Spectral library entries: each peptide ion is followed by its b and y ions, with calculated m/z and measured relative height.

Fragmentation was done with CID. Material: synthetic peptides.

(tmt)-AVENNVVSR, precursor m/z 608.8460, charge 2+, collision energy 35
175.119 80 y1
230.648 480 y4^2
262.151 80 y2
301.207 669 b1
344.690 120 y6^2
361.219 100 y3
400.276 490 b2
409.212 10 y7^2
460.288 120 y4
529.318 859 b3
574.331 150 y5
643.361 230 b4
688.374 859 y6
757.404 999 b5
817.416 629 y7
856.473 979 b6
916.485 899 y8
955.541 889 b7
1042.573 519 b8

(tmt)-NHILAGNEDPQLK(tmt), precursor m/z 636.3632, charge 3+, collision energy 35
376.276 38 y1
489.360 19 y2
600.825 154 y9^2
617.418 96 y3
645.836 58 b10^2
657.367 38 y10^2
707.440 154 b4
709.865 192 b11^2
713.909 77 y11^2
714.471 999 y4
766.407 211 b12^2
778.477 96 b5
829.498 250 y5
835.499 38 b6
949.542 19 b7
958.541 38 y6
1078.584 58 b8
1129.605 38 y8
1193.611 307 b9

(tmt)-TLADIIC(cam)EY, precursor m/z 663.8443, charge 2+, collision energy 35
311.124 90 y2
331.218 10 b1
444.302 50 b2
471.154 490 y3
515.339 80 b3
584.238 180 y4
630.366 60 b4
697.323 20 y5
743.450 370 b5
812.349 40 y6
856.534 999 b6
883.387 20 y7
1016.565 340 b7
1145.607 90 b8

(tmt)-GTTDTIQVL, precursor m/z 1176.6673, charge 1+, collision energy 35
388.239 49 b2
489.287 86 b3
604.314 999 b4
688.388 99 y6
705.362 567 b5
789.435 25 y7
818.446 617 b6
890.483 25 y8
946.504 900 b7
1045.573 604 b8

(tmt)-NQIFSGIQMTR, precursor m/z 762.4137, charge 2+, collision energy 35
276.167 20 y2
344.213 370 b1
407.207 80 y3
472.272 819 b2
535.266 100 y4
585.356 629 b3
648.350 90 y5
705.371 280 y6
732.424 649 b4
792.403 390 y7
819.456 230 b5
876.478 529 b6
939.472 999 y8
989.562 460 b7
1052.556 460 y9
1117.620 360 b8
1180.614 310 y10
1248.661 130 b9
1349.708 200 b10

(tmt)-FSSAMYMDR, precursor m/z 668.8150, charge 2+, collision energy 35
290.146 20 y2
377.239 200 b1
421.186 40 y3
464.271 120 b2
551.303 120 b3
584.250 70 y4
622.340 350 b4
715.290 80 y5
753.380 679 b5
786.327 100 y6
873.359 160 y7
916.444 480 b6
960.391 470 y8
1047.484 170 b7
1162.511 999 b8

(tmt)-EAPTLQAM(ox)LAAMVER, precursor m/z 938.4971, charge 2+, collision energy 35
304.162 30 y2
359.213 729 b1
403.230 90 y3
430.250 999 b2
504.254 20 y9^2
527.303 60 b3
534.270 130 y4
605.308 260 y5
624.826 10 y11^2
628.350 270 b4
675.349 30 y12^2
676.345 270 y6
723.876 80 y13^2
741.434 340 b5
759.394 190 y14^2
789.429 230 y7
869.493 559 b6
940.530 60 b7
1007.501 180 y9
1087.566 100 b8
1135.560 240 y10
1200.650 280 b9
1248.644 50 y11
1271.687 120 b10
1342.724 70 b11
1349.692 60 y12
1446.744 589 y13
1473.764 60 b12
1517.781 270 y14
1572.833 50 b13
1701.875 130 b14